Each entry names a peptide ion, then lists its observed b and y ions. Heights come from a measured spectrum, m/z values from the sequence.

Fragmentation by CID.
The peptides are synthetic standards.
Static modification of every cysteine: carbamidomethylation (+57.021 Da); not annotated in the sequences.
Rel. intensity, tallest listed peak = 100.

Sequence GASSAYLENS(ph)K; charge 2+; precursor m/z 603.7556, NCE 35
216.098[7.0] "b3"
303.130[4.0] "b4"
314.111[3.0] "y2"
335.644[2.0] "y5 2+"
374.167[24.0] "b5"
417.176[3.0] "y6 2+"
428.154[22.0] "y3"
452.694[3.0] "y7 2+"
496.210[5.0] "y8 2+"
537.230[48.0] "b6"
539.726[79.0] "y9 2+"
557.197[32.0] "y4"
575.245[28.0] "y10 2+"
650.314[16.0] "b7"
670.281[69.0] "y5"
779.357[17.0] "b8"
833.344[100.0] "y6"
893.400[7.0] "b9"
904.381[24.0] "y7"
991.413[18.0] "y8"
1060.398[5.0] "b10"
1078.445[9.0] "y9"

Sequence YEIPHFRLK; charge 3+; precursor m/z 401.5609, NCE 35
130.602[2.0] "y2 2+"
147.113[9.0] "y1"
260.197[2.0] "y2"
282.187[2.0] "y4 2+"
293.113[47.0] "b2"
320.658[6.0] "b5 2+"
350.716[46.0] "y5 2+"
394.192[1.0] "b6 2+"
406.197[1.0] "b3"
416.298[3.0] "y3"
455.785[100.0] "y7 2+"
472.243[5.0] "b7 2+"
503.250[3.0] "b4"
520.306[66.0] "y8 2+"
528.785[2.0] "b8 2+"
563.366[22.0] "y4"
700.425[4.0] "y5"
797.478[3.0] "y6"

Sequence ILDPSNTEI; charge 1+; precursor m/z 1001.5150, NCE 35
476.235[2.0] "y4"
526.287[3.0] "b5"
640.330[14.0] "b6"
660.320[100.0] "y6"
741.378[36.0] "b7"
775.347[46.0] "y7"
870.420[94.0] "b8"
888.431[2.0] "y8"

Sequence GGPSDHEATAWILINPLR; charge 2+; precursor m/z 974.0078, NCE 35
385.256[20.0] "y3"
414.162[4.0] "b5"
499.299[63.0] "y4"
548.337[1.0] "y9 2+"
551.221[21.0] "b6"
612.383[34.0] "y5"
634.380[3.0] "y11 2+"
680.263[41.0] "b7"
724.862[2.0] "b14 2+"
725.467[91.0] "y6"
751.301[37.0] "b8"
767.430[56.0] "y13 2+"
781.884[3.0] "b15 2+"
824.944[6.0] "y14 2+"
830.410[1.0] "b16 2+"
838.551[59.0] "y7"
852.348[30.0] "b9"
868.460[3.0] "y15 2+"
916.986[47.0] "y16 2+"
923.385[50.0] "b10"
945.497[10.0] "y17 2+"
1024.630[80.0] "y8"
1095.667[52.0] "y9"
1109.465[38.0] "b11"
1196.715[65.0] "y10"
1222.549[60.0] "b12"
1267.752[100.0] "y11"
1335.633[31.0] "b13"
1396.795[51.0] "y12"
1448.717[57.0] "b14"
1533.854[15.0] "y13"
1562.760[22.0] "b15"
1648.881[4.0] "y14"
1735.913[2.0] "y15"
1772.897[5.0] "b17"

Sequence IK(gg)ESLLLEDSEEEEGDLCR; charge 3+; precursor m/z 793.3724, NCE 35
243.140[2.0] "b3 2+"
335.150[29.0] "y2"
356.229[5.0] "b2"
375.166[1.0] "y6 2+"
399.740[1.0] "b6 2+"
439.687[2.0] "y7 2+"
448.234[29.0] "y3"
456.282[4.0] "b7 2+"
485.272[4.0] "b3"
504.209[3.0] "y8 2+"
520.803[4.0] "b8 2+"
563.261[32.0] "y4"
568.730[2.0] "y9 2+"
572.304[8.0] "b4"
578.316[6.0] "b9 2+"
612.246[4.0] "y10 2+"
620.282[100.0] "y5"
621.832[15.0] "b10 2+"
669.759[8.0] "y11 2+"
685.388[28.0] "b5"
686.354[30.0] "b11 2+"
734.281[13.0] "y12 2+"
749.325[50.0] "y6"
750.875[39.0] "b12 2+"
798.472[20.0] "b6"
815.396[20.0] "b13 2+"
847.365[5.0] "y14 2+"
878.367[36.0] "y7"
879.918[44.0] "b14 2+"
903.907[2.0] "y15 2+"
908.428[18.0] "b15 2+"
911.556[25.0] "b7"
947.423[4.0] "y16 2+"
965.942[34.0] "b16 2+"
1007.410[29.0] "y8"
1011.944[2.0] "y17 2+"
1022.484[40.0] "b17 2+"
1040.599[14.0] "b8"
1102.499[19.0] "b18 2+"
1136.452[7.0] "y9"
1155.626[6.0] "b9"
1223.484[5.0] "y10"
1242.658[3.0] "b10"
1338.511[5.0] "y11"
1371.700[4.0] "b11"
1467.554[1.0] "y12"
1500.743[2.0] "b12"

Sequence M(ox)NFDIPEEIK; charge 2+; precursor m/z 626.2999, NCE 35
260.197[4.0] "y2"
262.086[15.0] "b2"
364.713[1.0] "y6 2+"
389.239[4.0] "y3"
409.154[18.0] "b3"
495.761[2.0] "y8 2+"
518.282[5.0] "y4"
524.181[15.0] "b4"
552.782[2.0] "y9 2+"
615.335[100.0] "y5"
637.265[21.0] "b5"
728.419[13.0] "y6"
734.318[2.0] "b6"
843.446[38.0] "y7"
863.360[1.0] "b7"
990.514[20.0] "y8"
992.403[6.0] "b8"
1104.557[3.0] "y9"
1105.487[6.0] "b9"

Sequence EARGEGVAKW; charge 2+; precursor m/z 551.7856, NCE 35
201.087[3.0] "b2"
205.097[12.0] "y1"
333.192[15.0] "y2"
357.188[2.0] "b3"
385.693[2.0] "b8 2+"
404.229[11.0] "y3"
414.210[2.0] "b4"
449.741[10.0] "b9 2+"
451.746[3.0] "y8 2+"
487.264[26.0] "y9 2+"
503.298[2.0] "y4"
543.252[56.0] "b5"
560.319[3.0] "y5"
600.274[3.0] "b6"
699.342[46.0] "b7"
746.383[2.0] "y7"
770.379[100.0] "b8"
898.474[33.0] "b9"
902.484[1.0] "y8"

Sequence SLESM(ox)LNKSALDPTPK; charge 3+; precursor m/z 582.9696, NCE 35
173.110[6.0] "y3 2+"
201.123[7.0] "b2"
244.166[3.0] "y2"
330.166[2.0] "b3"
345.213[1.0] "y3"
371.211[1.0] "y7 2+"
414.727[3.0] "y8 2+"
417.198[2.0] "b4"
442.266[9.0] "y4"
460.231[11.0] "b8 2+"
478.774[2.0] "y9 2+"
503.747[3.0] "b9 2+"
535.796[6.0] "y10 2+"
539.266[12.0] "b10 2+"
557.293[23.0] "y5"
564.233[29.0] "b5"
592.338[2.0] "y11 2+"
595.808[3.0] "b11 2+"
653.321[12.0] "b12 2+"
665.855[2.0] "y12 2+"
670.377[12.0] "y6"
677.317[4.0] "b6"
701.848[5.0] "b13 2+"
709.371[7.0] "y13 2+"
741.414[4.0] "y7"
752.372[26.0] "b14 2+"
773.893[100.0] "y14 2+"
791.360[3.0] "b7"
800.898[3.0] "b15 2+"
828.446[12.0] "y8"
830.435[3.0] "y15 2+"
919.455[3.0] "b8"

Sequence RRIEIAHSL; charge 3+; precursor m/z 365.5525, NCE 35
110.071[1.0] "immonium H"
132.102[3.0] "y1"
219.134[16.0] "y2"
278.172[8.0] "b4 2+"
313.210[15.0] "b2"
334.714[2.0] "b5 2+"
356.193[3.0] "y3"
370.232[9.0] "b6 2+"
438.762[100.0] "b7 2+"
482.278[34.0] "b8 2+"

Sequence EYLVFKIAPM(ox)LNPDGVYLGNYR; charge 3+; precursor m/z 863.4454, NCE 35
293.113[1.0] "b2"
338.182[2.0] "y2"
406.197[2.0] "b3"
452.225[3.0] "y3"
482.779[1.0] "b8 2+"
505.266[3.0] "b4"
509.247[10.0] "y4"
528.759[3.0] "y9 2+"
531.305[2.0] "b9 2+"
577.285[25.0] "y10 2+"
604.823[2.0] "b10 2+"
622.331[7.0] "y5"
634.307[8.0] "y11 2+"
652.334[8.0] "b5"
661.365[5.0] "b11 2+"
690.849[4.0] "y12 2+"
718.386[19.0] "b12 2+"
764.367[9.0] "y13 2+"
766.913[4.0] "b13 2+"
780.429[10.0] "b6"
785.394[28.0] "y6"
812.893[100.0] "y14 2+"
824.426[4.0] "b14 2+"
848.412[19.0] "y15 2+"
884.462[5.0] "y7"
893.513[12.0] "b7"
902.471[13.0] "b16 2+"
904.954[4.0] "y16 2+"
941.484[10.0] "y8"
964.550[45.0] "b8"
969.001[3.0] "y17 2+"
984.003[4.0] "b17 2+"
1040.545[6.0] "b18 2+"
1042.535[19.0] "y18 2+"
1056.511[8.0] "y9"
1061.603[2.0] "b9"
1069.056[3.0] "b19 2+"
1092.070[3.0] "y19 2+"
1126.077[2.0] "b20 2+"
1148.612[3.0] "y20 2+"
1153.564[44.0] "y10"
1207.609[8.0] "b21 2+"
1208.638[5.0] "b10"
1230.143[4.0] "y21 2+"
1267.607[3.0] "y11"
1321.722[2.0] "b11"
1435.765[7.0] "b12"
1527.726[1.0] "y13"

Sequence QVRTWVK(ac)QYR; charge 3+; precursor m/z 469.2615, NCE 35
175.119[11.0] "y1"
228.134[6.0] "b2"
233.624[5.0] "y3 2+"
243.145[3.0] "b4 2+"
318.677[54.0] "y4 2+"
336.185[3.0] "b5 2+"
338.182[29.0] "y2"
368.211[34.0] "y5 2+"
384.235[1.0] "b3"
385.719[14.0] "b6 2+"
461.251[17.0] "y6 2+"
466.241[11.0] "y3"
485.283[1.0] "b4"
511.775[3.0] "y7 2+"
534.801[6.0] "b8 2+"
589.825[20.0] "y8 2+"
616.333[3.0] "b9 2+"
636.346[100.0] "y4"
639.359[2.0] "y9 2+"
671.362[5.0] "b5"
735.415[11.0] "y5"
770.431[34.0] "b6"

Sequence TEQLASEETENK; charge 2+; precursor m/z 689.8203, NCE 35
231.098[10.0] "b2"
261.156[10.0] "y2"
359.156[24.0] "b3"
375.169[1.0] "y6 2+"
390.198[9.0] "y3"
454.204[8.0] "y8 2+"
472.240[28.0] "b4"
491.246[33.0] "y4"
543.277[44.0] "b5"
574.775[59.0] "y10 2+"
620.289[19.0] "y5"
630.309[24.0] "b6"
639.296[5.0] "y11 2+"
749.331[27.0] "y6"
759.352[10.0] "b7"
836.363[100.0] "y7"
888.395[18.0] "b8"
907.400[88.0] "y8"
989.442[9.0] "b9"
1020.484[40.0] "y9"
1118.485[11.0] "b10"
1148.543[25.0] "y10"
1232.528[8.0] "b11"